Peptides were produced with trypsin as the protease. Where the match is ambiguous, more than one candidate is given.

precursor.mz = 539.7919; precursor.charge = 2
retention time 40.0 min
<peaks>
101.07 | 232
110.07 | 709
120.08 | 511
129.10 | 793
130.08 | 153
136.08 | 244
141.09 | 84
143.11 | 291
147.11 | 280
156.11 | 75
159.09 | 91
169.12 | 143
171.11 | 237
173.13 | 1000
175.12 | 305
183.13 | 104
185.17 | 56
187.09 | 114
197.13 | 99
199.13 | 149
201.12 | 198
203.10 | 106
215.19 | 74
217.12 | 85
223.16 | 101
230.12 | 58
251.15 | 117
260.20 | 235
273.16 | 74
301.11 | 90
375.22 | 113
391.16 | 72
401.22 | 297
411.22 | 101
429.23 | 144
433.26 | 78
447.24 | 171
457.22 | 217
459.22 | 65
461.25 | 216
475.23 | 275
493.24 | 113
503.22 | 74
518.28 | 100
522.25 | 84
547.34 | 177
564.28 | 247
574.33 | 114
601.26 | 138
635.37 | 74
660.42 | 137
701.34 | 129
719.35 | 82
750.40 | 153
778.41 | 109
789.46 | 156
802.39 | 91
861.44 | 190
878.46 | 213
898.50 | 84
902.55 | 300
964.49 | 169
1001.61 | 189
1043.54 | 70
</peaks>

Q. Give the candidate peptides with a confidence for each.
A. TVQDFIDIK (prob. 99%)

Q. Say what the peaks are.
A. 101.07 is imm(Q), 120.08 is imm(F), 129.10 is y1-H2O, 147.11 is y1, 173.13 is a2, 201.12 is b2, 260.20 is y2, 375.22 is y3, 391.16 is QDF internal, 635.37 is y5, 750.40 is y6, 878.46 is y7

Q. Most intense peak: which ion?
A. What appears at m/z 173.13 is a2, namely the first 2 residues (TV), charge 1+, minus CO.

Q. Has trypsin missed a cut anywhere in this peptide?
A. Missed cleavages: none.